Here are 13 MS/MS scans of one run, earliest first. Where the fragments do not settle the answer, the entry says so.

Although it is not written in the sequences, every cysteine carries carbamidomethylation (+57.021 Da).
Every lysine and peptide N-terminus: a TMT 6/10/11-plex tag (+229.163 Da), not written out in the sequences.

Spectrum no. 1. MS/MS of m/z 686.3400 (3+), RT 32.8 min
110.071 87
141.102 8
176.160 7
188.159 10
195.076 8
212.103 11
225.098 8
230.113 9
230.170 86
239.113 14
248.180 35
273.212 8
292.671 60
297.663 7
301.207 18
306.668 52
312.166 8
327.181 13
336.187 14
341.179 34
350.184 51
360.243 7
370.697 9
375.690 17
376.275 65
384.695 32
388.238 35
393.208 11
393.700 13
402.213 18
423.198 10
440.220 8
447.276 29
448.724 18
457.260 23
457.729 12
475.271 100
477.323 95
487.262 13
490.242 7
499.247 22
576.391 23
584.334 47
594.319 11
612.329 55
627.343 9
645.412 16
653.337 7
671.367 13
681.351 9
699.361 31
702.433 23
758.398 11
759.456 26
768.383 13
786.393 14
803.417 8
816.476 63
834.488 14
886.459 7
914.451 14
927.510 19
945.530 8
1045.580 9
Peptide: ASSHSSQTQGGGS[Phospho]VTK
Reliability: 50%
Alternative assignments: ASSHSSQT[Phospho]QGGGSVTK, probability 45%
Localization is not certain.
Source protein: Prelamin-A/C (LMNA, P02545)
What each peak is for the first candidate:
immonium H	110.07
internal QT-H2O	212.10
internal SH	225.10
internal QT	230.11
tag ion	230.17
a(1)+	273.21
b(4)-H2O++	297.66
b(1)+	301.21
b(4)++	306.67
b(5)-H2O++	341.18
b(5)++	350.18
a(2)+	360.24
y(1)+	376.28
b(6)-H2O++	384.70
b(2)+	388.24
b(6)++	393.70
a(3)+	447.28
b(7)-H2O++	448.72
b(3)-H2O+	457.26
b(7)++	457.73
b(3)+	475.27
y(2)+	477.32
b(8)-H2O++	499.25
y(3)+	576.39
a(4)+	584.33
b(4)-H2O+	594.32
b(4)+	612.33
y(4)-H3PO4+	645.41
a(5)+	671.37
b(5)-H2O+	681.35
b(5)+	699.36
y(5)-H3PO4+	702.43
a(6)+	758.40
y(6)-H3PO4+	759.46
b(6)-H2O+	768.38
b(6)+	786.39
y(7)-H3PO4+	816.48
a(7)+	886.46
b(7)+	914.45
y(9)-H3PO4+	1045.58

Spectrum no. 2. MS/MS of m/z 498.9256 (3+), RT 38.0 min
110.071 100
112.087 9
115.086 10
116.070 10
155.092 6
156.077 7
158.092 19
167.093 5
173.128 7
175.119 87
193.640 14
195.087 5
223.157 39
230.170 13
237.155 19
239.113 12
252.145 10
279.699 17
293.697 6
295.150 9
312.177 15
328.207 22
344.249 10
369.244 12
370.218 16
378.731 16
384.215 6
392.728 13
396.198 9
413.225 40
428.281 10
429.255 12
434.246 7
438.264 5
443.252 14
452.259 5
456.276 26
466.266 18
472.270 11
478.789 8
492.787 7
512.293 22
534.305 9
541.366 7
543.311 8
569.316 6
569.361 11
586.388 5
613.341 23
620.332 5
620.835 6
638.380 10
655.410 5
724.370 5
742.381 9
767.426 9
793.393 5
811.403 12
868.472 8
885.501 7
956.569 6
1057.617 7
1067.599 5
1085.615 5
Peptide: GS[Phospho]GVTSSPHK
Reliability: 30%
Alternative assignments: GSGVT[Phospho]SSPHK, probability 5%; anything else, probability 65%
Localization is not certain.
What each peak is for the first candidate:
immonium H	110.07
tag ion	230.17
y(5)-NH3++	384.22
y(5)++	392.73
y(6)-H2O++	434.25
y(6)++	443.25
p-H3PO4+++	466.27
y(7)++	492.79
y(8)-H2O++	512.29
b(5)-H3PO4+	613.34
y(5)-NH3+	767.43
y(6)-NH3+	868.47
y(6)+	885.50

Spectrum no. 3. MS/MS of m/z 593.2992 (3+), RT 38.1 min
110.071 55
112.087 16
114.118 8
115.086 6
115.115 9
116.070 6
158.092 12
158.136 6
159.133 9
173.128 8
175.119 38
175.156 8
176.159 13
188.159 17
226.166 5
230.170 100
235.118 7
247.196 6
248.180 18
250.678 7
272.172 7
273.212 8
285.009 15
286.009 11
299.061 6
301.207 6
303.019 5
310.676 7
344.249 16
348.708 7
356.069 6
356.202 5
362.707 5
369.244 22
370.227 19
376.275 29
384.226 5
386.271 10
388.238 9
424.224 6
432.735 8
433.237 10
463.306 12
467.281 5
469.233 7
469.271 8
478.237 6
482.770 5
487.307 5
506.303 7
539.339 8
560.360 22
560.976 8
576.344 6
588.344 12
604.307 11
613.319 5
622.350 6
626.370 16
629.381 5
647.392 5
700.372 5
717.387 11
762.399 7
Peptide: RHNSAS[Phospho]VENVSLR
Reliability: 90%
Alternative assignments: RHNS[Phospho]ASVENVSLR, probability 10%
Localization is not certain.
Mods: phosphorylation on S6 | Source protein: Insulin receptor substrate 2 (IRS2, Q9Y4H2)
What each peak is for the first candidate:
immonium H	110.07
immonium R-NH3	112.09
y(1)-NH3+	158.09
y(1)+	175.12
tag ion	230.17
b(3)-NH3++	310.68
b(4)++	362.71
b(1)+	386.27
b(6)-H3PO4++	432.74
b(2)-NH3+	506.30
y(5)+	588.34
y(6)+	717.39

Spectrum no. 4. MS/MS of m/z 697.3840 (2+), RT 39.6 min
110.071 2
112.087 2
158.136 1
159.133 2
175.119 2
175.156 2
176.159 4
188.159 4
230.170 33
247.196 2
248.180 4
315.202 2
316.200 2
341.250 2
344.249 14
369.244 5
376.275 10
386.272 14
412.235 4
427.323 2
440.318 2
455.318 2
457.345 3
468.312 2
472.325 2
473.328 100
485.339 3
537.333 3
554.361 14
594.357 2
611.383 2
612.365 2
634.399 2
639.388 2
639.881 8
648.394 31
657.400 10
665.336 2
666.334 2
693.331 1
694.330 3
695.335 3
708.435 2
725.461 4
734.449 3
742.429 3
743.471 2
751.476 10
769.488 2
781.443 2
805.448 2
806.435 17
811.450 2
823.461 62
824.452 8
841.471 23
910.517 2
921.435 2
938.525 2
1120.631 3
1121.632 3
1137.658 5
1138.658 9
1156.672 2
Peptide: MRASMDPK
Reliability: 75%
Alternative assignments: anything else, probability 25%
What each peak is:
immonium R-NH3	112.09
tag ion	230.17
y(1)+	376.28
y(2)-H2O+	455.32
y(2)+	473.33
b(5)+	806.44
b(6)+	921.44

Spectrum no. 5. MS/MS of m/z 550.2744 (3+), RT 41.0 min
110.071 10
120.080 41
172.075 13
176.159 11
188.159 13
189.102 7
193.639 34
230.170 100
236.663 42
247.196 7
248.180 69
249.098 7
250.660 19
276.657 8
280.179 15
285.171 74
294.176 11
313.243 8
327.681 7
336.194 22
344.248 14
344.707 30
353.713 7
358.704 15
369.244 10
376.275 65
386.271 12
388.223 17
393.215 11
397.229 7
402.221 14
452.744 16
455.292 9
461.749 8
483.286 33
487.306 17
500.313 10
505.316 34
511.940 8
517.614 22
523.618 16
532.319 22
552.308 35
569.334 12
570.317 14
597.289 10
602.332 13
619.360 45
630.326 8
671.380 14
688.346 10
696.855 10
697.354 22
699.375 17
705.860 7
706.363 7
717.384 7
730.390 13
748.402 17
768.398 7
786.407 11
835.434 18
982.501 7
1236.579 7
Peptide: RNS[Phospho]FSENEK
Reliability: 98%
Alternative assignments: none in contention
Mods: phosphorylation on S3 | Source protein: Pre-mRNA-splicing factor CWC22 homolog (CWC22, Q9HCG8)
What each peak is:
immonium F	120.08
b(1)++	193.64
tag ion	230.17
b(2)++	250.66
b(3)-H3PO4++	285.17
b(4)-H3PO4++	358.70
y(1)+	376.28
b(1)+	386.27
b(5)-H3PO4++	402.22
b(2)-NH3+	483.29
y(2)-H2O+	487.31
b(2)+	500.31
y(2)+	505.32
p-H3PO4+++	517.61
b(3)-H3PO4+	569.33
y(3)-NH3+	602.33
y(3)+	619.36
y(4)-H2O+	730.39
y(4)+	748.40
y(5)+	835.43
y(6)+	982.50

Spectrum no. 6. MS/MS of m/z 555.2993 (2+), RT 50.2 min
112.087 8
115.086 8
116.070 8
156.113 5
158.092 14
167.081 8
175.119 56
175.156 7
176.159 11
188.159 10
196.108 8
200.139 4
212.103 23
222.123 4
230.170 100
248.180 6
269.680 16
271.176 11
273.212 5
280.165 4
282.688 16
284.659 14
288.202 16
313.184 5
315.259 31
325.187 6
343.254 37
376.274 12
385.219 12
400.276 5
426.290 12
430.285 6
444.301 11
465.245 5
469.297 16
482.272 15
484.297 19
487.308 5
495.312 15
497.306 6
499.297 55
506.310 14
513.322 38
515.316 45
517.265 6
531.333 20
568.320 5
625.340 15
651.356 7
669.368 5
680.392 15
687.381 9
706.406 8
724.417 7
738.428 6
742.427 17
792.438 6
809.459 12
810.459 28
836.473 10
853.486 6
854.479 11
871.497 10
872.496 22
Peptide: ITS[Phospho]PNIR
Reliability: 99%
Alternative assignments: none in contention
Mods: phosphorylation on S3 | Source protein: Transcription factor 20 (TCF20, Q9UGU0)
What each peak is:
immonium R-NH3	112.09
y(1)-NH3+	158.09
y(1)+	175.12
tag ion	230.17
y(2)-NH3+	271.18
y(2)+	288.20
a(1)+	315.26
internal PNI	325.19
b(1)+	343.25
y(3)-NH3+	385.22
b(2)-H2O+	426.29
b(2)+	444.30
y(4)-NH3+	482.27
y(4)+	499.30
p-H3PO4++	506.31
b(3)-H3PO4+	513.32
y(5)-H3PO4+	568.32
y(6)-H3PO4+	669.37
b(5)-H3PO4+	724.42

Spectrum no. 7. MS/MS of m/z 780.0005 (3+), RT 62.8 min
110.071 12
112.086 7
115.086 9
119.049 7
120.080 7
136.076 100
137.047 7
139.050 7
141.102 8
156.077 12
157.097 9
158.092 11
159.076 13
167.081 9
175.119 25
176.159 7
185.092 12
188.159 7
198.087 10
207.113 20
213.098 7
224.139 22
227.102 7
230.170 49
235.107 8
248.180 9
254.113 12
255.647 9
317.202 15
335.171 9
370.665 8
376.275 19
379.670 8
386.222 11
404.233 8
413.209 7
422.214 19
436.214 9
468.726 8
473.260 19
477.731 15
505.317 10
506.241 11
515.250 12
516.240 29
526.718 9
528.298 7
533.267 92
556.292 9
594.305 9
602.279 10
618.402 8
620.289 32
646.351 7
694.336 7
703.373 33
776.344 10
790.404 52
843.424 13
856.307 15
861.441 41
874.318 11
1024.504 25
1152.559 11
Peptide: SSS[Phospho]M[Oxidation]S[Phospho]SLTGAYASGIPSSSR
Reliability: 30%
Alternative assignments: SSS[Phospho]M[Oxidation]SS[Phospho]LTGAYASGIPSSSR, probability 30%; SSSM[Oxidation]S[Phospho]S[Phospho]LTGAYASGIPSSSR, probability 15%; SSS[Phospho]M[Oxidation]SSLT[Phospho]GAYASGIPSSSR, probability 5%; anything else, probability 20%
Localization is not certain.
Source protein: Nuclear envelope pore membrane protein POM 121 (POM121, Q96HA1)
What each peak is for the first candidate:
immonium R-NH3	112.09
immonium Y	136.08
internal PS-CO	157.10
y(1)-NH3+	158.09
internal TG	159.08
internal PS-H2O	167.08
y(1)+	175.12
internal PS	185.09
internal AY-CO	207.11
tag ion	230.17
internal AY	235.11
b(1)+	317.20
b(2)-H2O+	386.22
b(2)+	404.23
y(9)-H2O++	422.21
y(4)+	436.21
b(3)-H3PO4+	473.26
y(5)-NH3+	516.24
y(5)+	533.27
b(4)-H3PO4+	620.29
y(6)+	646.35
y(7)+	703.37
y(8)+	790.40
y(9)-H2O+	843.42
y(9)+	861.44
b(6)-H3PO4+	874.32
y(10)+	1024.50
y(12)+	1152.56

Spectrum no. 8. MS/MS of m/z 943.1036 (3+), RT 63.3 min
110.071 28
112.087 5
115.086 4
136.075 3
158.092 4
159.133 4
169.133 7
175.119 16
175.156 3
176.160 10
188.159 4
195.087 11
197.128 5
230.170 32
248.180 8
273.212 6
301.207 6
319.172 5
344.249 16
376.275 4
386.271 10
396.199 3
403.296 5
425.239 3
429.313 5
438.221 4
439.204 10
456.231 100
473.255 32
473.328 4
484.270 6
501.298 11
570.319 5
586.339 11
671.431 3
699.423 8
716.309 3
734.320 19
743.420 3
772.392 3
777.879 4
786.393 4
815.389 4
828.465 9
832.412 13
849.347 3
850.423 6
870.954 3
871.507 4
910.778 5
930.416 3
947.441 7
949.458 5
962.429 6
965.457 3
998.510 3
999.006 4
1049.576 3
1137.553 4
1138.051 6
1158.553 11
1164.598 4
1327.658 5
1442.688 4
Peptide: RDS[Phospho]FDDRGPSLNPVLDYDHGSR
Reliability: 80%
Alternative assignments: RDSFDDRGPS[Phospho]LNPVLDYDHGSR, probability 20%
Localization is not certain.
Source protein: Matrin-3 (MATR3, P43243)
What each peak is for the first candidate:
immonium H	110.07
immonium R-NH3	112.09
immonium Y	136.08
y(1)-NH3+	158.09
internal PV-CO	169.13
y(1)+	175.12
internal HG	195.09
internal PV	197.13
tag ion	230.17
y(3)+	319.17
b(1)+	386.27
internal PVLD	425.24
y(4)-H2O+	438.22
y(4)-NH3+	439.20
y(4)+	456.23
b(2)-NH3+	484.27
b(2)+	501.30
b(3)-H3PO4+	570.32
y(6)-H2O+	716.31
y(6)+	734.32
b(12)-H3PO4++	786.39
b(5)-H3PO4+	832.41
y(7)+	849.35
b(6)-H3PO4+	947.44
y(17)++	949.46
y(8)+	962.43
b(16)-H3PO4++	998.51
b(16)-H3PO4++ M+1	999.01
b(18)-H3PO4++	1137.55
b(18)-H3PO4++ M+1	1138.05
y(10)+	1158.55

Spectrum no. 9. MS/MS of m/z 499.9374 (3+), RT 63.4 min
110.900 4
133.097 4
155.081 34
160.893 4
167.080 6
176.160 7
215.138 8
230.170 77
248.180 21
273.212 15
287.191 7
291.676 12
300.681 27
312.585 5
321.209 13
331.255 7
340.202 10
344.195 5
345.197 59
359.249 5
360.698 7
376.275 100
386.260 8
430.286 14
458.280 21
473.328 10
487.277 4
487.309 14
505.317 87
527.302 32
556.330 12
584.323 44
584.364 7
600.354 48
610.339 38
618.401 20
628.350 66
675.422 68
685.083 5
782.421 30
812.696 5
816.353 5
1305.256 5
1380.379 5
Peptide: DLS[Phospho]TPGLEK
Reliability: 80%
Alternative assignments: DLST[Phospho]PGLEK, probability 20%
Localization is not certain.
Source protein: Microtubule-associated protein 1B (MAP1B, P46821)
What each peak is for the first candidate:
internal PG	155.08
tag ion	230.17
b(1)+	345.20
y(1)-NH3+	359.25
y(1)+	376.28
a(2)+	430.29
b(2)+	458.28
y(2)-H2O+	487.31
y(2)+	505.32
b(3)-H3PO4+	527.30
y(3)+	618.40
b(4)-H3PO4+	628.35
y(4)+	675.42
b(6)-H3PO4+	782.42

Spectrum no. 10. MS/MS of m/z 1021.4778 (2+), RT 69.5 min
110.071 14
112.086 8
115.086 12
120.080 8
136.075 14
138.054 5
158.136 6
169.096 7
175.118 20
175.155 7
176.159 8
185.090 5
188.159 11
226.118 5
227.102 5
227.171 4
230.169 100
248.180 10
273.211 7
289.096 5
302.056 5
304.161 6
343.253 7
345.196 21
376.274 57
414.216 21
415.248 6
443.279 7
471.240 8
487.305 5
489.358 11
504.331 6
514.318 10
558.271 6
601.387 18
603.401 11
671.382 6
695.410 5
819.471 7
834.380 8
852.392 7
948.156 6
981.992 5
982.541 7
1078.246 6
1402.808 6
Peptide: DS[Phospho]GSFEQYSENIK
Reliability: 95%
Alternative assignments: DSGS[Phospho]FEQYSENIK, probability 5%
Localization is not certain.
Mods: phosphorylation on S2 | Source protein: Abnormal spindle-like microcephaly-associated protein (ASPM, Q8IZT6)
What each peak is for the first candidate:
immonium F	120.08
immonium Y	136.08
tag ion	230.17
b(1)+	345.20
y(1)+	376.27
b(2)-H3PO4+	414.22
b(3)-H3PO4+	471.24
y(2)+	489.36
b(4)-H3PO4+	558.27
y(3)+	603.40
y(5)+	819.47
b(6)-H3PO4+	834.38
y(6)+	982.54

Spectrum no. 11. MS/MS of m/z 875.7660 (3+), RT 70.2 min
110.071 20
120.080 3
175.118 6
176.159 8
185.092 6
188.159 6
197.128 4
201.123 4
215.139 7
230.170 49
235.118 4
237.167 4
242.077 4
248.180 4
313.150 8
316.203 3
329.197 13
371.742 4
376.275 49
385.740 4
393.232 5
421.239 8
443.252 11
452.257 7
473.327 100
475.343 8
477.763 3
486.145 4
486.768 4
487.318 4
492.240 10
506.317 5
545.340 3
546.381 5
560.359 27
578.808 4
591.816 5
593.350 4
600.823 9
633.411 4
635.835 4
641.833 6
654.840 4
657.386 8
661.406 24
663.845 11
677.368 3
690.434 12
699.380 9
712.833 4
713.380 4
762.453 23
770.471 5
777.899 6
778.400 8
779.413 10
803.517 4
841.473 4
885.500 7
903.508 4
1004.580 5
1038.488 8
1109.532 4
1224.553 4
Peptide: TRTS[Phospho]IDSIDS[Phospho]GVELTTSPK
Reliability: 65%
Alternative assignments: TRT[Phospho]SIDSIDS[Phospho]GVELTTSPK, probability 25%
Localization is not certain.
Source protein: Monocarboxylate transporter 7 (SLC16A6, O15403)
What each peak is for the first candidate:
internal SP	185.09
internal LT-H2O	197.13
internal SI	201.12
internal LT	215.14
tag ion	230.17
y(2)++	237.17
b(4)-H3PO4++	329.20
y(1)+	376.28
b(5)-H3PO4++	385.74
b(6)-H3PO4++	443.25
y(2)+	473.33
b(7)-H3PO4++	486.77
b(2)+	487.32
b(6)++	492.24
y(3)+	560.36
b(9)-H3PO4++	600.82
b(4)-H3PO4+	657.39
y(4)+	661.41
b(11)-H3PO4++	712.83
y(5)+	762.45
b(5)-H3PO4+	770.47
y(12)++	778.40
b(6)-H3PO4+	885.50
y(7)+	1004.58

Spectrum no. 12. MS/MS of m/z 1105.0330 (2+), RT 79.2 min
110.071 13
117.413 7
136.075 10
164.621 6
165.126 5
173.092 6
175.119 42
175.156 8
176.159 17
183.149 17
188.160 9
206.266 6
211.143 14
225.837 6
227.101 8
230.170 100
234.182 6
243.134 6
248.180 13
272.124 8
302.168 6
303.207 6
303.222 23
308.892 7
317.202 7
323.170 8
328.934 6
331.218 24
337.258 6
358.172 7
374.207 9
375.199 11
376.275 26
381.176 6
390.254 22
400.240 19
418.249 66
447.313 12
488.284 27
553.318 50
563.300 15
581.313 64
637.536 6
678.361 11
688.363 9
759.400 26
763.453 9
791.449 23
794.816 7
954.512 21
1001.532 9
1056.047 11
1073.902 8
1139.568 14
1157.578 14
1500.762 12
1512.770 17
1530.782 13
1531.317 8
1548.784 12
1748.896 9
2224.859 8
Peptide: TSYPIYSS[Phospho]IEAAELAER
Reliability: 55%
Alternative assignments: TSYPIYS[Phospho]SIEAAELAER, probability 45%
Localization is not certain.
Source protein: Protein eva-1 homolog C (EVA1C, P58658)
What each peak is for the first candidate:
immonium Y	136.08
y(1)+	175.12
internal PI-CO	183.15
internal PI	211.14
tag ion	230.17
internal IE	243.13
internal EAA	272.12
a(1)+	303.22
b(1)+	331.22
y(3)-NH3+	358.17
internal YPI	374.21
y(3)+	375.20
a(2)+	390.25
b(2)-H2O+	400.24
b(2)+	418.25
y(4)+	488.28
a(3)+	553.32
b(3)-H2O+	563.30
b(3)+	581.31
b(4)+	678.36
y(6)+	688.36
y(7)+	759.40
a(5)+	763.45
b(5)+	791.45
b(6)+	954.51
y(9)+	1001.53
p-H3PO4++	1056.05
y(11)-H3PO4+	1157.58
y(14)-H3PO4+	1530.78

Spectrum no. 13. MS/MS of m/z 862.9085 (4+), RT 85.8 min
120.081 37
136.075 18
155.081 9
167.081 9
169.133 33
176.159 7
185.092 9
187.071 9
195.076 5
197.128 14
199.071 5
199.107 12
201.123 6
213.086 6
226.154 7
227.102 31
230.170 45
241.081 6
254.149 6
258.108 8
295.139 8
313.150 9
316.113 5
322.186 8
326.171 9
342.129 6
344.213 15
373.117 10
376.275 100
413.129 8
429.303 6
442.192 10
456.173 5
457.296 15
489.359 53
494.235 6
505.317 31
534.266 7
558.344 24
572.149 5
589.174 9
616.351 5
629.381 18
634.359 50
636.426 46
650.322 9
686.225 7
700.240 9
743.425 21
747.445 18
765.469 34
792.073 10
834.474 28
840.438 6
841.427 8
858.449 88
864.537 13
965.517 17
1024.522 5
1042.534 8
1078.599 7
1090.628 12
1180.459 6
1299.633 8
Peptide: NLTANDPSQEYVAS[Phospho]EGEEDPEVEFLK
Reliability: 80%
Alternative assignments: NLTANDPSQEY[Phospho]VASEGEEDPEVEFLK, probability 15%
Localization is not certain.
Source protein: Corepressor interacting with RBPJ 1 (CIR1, Q86X95)
What each peak is for the first candidate:
immonium F	120.08
immonium Y	136.08
internal PS-H2O	167.08
internal PS	185.09
internal EG	187.07
internal PE-CO	199.11
internal DP	213.09
internal PE	227.10
tag ion	230.17
internal QE	258.11
internal PSQ-H2O	295.14
internal PSQ	313.15
internal EGE	316.11
internal PEV	326.17
internal EDP	342.13
b(1)+	344.21
y(1)+	376.28
a(2)+	429.30
internal PSQE	442.19
b(2)+	457.30
y(2)+	489.36
b(3)+	558.34
b(4)+	629.38
y(3)+	636.43
b(5)+	743.43
y(4)+	765.47
b(6)-H2O+	840.44
b(6)-NH3+	841.43
b(6)+	858.45
y(5)+	864.54
b(8)-H2O+	1024.52
b(8)+	1042.53
y(7)+	1090.63
b(10)+	1299.63

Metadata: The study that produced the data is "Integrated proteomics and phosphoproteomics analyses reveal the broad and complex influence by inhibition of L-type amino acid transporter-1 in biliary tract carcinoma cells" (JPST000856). The sample was obtained from Homo sapiens. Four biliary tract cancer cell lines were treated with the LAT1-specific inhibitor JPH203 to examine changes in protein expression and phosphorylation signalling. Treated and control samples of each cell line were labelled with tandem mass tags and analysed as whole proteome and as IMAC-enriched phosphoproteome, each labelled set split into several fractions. Recorded for this sample: strain: KKU-100; material: biliary tract cancer cells; extract: IMAC phosphopeptide enrichment. The proteins had been digested by trypsin. Instrument for these spectra: Q Exactive.